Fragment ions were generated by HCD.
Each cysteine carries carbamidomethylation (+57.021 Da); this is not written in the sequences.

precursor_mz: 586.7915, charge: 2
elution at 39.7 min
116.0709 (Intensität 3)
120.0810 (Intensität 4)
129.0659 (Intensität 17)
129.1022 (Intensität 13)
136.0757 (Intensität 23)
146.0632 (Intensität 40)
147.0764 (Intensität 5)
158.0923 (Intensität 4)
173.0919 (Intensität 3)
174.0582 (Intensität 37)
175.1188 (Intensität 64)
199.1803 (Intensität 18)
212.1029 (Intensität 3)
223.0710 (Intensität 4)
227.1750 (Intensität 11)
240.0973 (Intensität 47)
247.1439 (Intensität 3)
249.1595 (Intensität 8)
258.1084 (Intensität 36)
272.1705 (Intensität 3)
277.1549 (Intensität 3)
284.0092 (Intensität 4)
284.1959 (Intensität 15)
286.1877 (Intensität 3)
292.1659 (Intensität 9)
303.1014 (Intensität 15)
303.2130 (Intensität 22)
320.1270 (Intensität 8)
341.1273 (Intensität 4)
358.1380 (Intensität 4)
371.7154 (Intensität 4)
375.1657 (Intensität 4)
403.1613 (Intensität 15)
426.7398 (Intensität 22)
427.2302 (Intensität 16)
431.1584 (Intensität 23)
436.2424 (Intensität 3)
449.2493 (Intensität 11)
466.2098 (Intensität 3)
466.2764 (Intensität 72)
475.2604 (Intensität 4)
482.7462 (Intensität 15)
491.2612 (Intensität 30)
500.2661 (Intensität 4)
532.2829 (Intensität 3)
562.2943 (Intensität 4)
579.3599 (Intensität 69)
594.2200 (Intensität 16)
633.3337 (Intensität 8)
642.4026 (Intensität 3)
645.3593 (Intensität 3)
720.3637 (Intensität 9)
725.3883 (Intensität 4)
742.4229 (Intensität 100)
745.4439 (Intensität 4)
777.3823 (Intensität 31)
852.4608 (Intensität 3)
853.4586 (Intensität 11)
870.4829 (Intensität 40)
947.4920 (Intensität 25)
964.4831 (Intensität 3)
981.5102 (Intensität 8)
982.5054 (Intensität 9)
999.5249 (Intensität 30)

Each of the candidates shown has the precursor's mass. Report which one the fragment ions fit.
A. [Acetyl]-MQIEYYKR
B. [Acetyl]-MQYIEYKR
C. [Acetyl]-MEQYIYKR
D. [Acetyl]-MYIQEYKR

C, sequence [Acetyl]-MEQYIYKR.

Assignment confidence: 99%
Assigned peaks:
| m/z | ion |
|---|---|
| 136.0757 | imm. Y |
| 146.0632 | a1 |
| 158.0923 | y1-NH3 |
| 174.0582 | b1 |
| 175.1188 | y1 |
| 240.0973 | int EQ-H2O |
| 249.1595 | int YI-CO |
| 258.1084 | int EQ |
| 277.1549 | int YI |
| 286.1877 | y2-NH3 |
| 292.1659 | int YK |
| 303.1014 | b2 |
| 303.2130 | y2 |
| 371.7154 | y5++ |
| 403.1613 | a3 |
| 427.2302 | y6-NH3++ |
| 431.1584 | b3 |
| 449.2493 | y3-NH3 |
| 466.2764 | y3 |
| 491.2612 | y7-H2O++ |
| 500.2661 | y7++ |
| 579.3599 | y4 |
| 594.2200 | b4 |
| 742.4229 | y5 |
| 853.4586 | y6-NH3 |
| 870.4829 | y6 |
| 981.5102 | y7-H2O |
| 982.5054 | y7-NH3 |
| 999.5249 | y7 |
Further peaks fit a co-eluting peptide: LLGLGSASGSVGR, 2+, precursor 587.33. Ions: b2 227.1750, b3 284.1959, y5 475.2604, y6 562.2943, y7 633.3337, y8 720.3637, y9 777.3823, y11 947.4920